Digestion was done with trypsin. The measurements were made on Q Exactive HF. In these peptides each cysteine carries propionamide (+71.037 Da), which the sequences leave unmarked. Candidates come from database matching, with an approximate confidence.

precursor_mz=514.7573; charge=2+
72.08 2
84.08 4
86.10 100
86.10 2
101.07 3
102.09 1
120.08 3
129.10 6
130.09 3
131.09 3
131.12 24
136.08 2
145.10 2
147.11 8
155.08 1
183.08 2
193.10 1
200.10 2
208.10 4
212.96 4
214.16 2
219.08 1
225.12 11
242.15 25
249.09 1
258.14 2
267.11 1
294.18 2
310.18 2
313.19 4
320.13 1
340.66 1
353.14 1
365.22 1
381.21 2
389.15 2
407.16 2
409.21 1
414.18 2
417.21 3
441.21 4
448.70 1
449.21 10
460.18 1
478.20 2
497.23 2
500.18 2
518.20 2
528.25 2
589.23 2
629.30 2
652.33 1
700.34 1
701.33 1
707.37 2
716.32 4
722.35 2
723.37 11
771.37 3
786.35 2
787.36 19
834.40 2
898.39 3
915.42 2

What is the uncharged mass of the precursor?
1027.500 Da, where the mass equals 2 times (m/z − 1.00728).

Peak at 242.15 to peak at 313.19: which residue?
Observed 71.04, residue mass 71.04, matched to alanine (A).

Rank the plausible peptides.
IQASTM(+31.99)AFK, strong

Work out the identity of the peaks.
147.11: y1, 294.18: y2, 365.22: y3, 528.25: y4, 629.30: y5, 787.36: y7, 915.42: y8, 242.15: b2, 313.19: b3, 129.10: y1-H2O, 130.09: y1-NH3, 898.39: y8-NH3, 449.21: y8-H2O++, 225.12: b2-NH3, 214.16: a2, 200.10: QA internal, 84.08: K-NH3 immonium, 86.10: L/I immonium, 101.07: Q immonium, 120.08: F immonium

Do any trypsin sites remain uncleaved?
No site was missed.